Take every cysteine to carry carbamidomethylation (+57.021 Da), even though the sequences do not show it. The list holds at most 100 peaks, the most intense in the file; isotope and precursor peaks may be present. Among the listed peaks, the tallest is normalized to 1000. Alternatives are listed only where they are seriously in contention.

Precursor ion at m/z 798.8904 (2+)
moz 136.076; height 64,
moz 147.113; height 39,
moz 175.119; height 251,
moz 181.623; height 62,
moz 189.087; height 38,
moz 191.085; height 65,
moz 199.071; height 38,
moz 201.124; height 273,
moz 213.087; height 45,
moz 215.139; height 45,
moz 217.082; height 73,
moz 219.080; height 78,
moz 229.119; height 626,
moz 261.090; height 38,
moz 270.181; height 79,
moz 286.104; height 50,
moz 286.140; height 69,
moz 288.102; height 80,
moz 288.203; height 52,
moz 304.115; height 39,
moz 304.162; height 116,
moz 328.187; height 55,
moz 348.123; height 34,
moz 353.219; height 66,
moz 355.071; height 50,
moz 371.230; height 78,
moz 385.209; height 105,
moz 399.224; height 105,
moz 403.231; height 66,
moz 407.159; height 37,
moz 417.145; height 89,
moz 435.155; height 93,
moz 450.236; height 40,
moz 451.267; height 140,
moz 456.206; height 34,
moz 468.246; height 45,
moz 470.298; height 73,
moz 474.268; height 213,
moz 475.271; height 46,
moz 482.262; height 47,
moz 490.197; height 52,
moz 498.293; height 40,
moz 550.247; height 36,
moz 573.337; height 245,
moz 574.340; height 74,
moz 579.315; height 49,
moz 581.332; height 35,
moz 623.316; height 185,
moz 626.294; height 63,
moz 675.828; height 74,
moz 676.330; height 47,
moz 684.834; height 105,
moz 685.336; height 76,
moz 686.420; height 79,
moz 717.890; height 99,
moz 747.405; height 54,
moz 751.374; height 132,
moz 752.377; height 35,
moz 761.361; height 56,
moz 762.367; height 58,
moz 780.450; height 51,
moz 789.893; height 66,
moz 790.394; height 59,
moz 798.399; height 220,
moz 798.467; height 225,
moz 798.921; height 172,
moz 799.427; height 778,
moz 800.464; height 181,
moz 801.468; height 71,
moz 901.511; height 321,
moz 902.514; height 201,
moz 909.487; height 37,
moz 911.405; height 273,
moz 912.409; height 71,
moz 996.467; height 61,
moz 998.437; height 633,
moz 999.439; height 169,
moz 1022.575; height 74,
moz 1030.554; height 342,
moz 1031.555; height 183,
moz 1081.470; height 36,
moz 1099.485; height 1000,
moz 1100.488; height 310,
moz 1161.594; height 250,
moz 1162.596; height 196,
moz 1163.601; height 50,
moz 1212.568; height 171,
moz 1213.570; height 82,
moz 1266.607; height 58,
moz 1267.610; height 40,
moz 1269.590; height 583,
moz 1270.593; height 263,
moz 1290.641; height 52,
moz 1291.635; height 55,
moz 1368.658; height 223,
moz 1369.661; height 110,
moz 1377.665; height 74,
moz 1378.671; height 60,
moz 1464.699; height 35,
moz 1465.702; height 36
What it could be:
1. VEVGLTSCQGDYIR (secure, 99%)
Modified residues: only the fixed ones; Error: +3.1 ppm; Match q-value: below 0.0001; Precursor neutral mass: 1595.766 Da; Residues whose order the peaks leave open: V1-E2, G10-D11
Peak assignments:
y1 175.119
y2 288.203
y3 451.267
y5 623.316
y6 751.374
y7 911.405
y7²⁺ 456.206
y8 998.437
y9 1099.485
y9²⁺ 550.247
y10 1212.568
y11 1269.590
y12 1368.658
y12²⁺ 684.834
b2 229.119
b3 328.187
b4 385.209
b5 498.293
y9-H2O 1081.470
y11-H2O²⁺ 626.294
y12-H2O²⁺ 675.828
b6-H2O 581.332
a2 201.124
a5 470.298
int TS 189.087
int LT 215.139
int VGL 270.181
int EVG 286.140
int VGLT 371.230
int EVGL 399.224
Imm-Y 136.076
y12-H2O²⁺ iso1 676.330
y12²⁺ iso1 685.336
y6 iso1 752.377
y7 iso1 912.409
y8 iso1 999.439
y9 iso1 1100.488
y10 iso1 1213.570
y11 iso1 1270.593
y12 iso1 1369.661

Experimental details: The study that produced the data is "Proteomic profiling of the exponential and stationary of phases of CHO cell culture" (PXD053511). Sample: Cricetulus griseus. Experimental condition: strain: CHO-K1GS (non-antibody producing); material: cell pellet; medium: CD FortiCHO with 4 mM L-glutamine; treatment: cycloheximide before harvest; dose: 100 µg/ml for 5 min; time: 96 h (exponential phase). Proteins were cut into peptides with trypsin. The instrument in this experiment was Orbitrap Eclipse; ions were fragmented by HCD.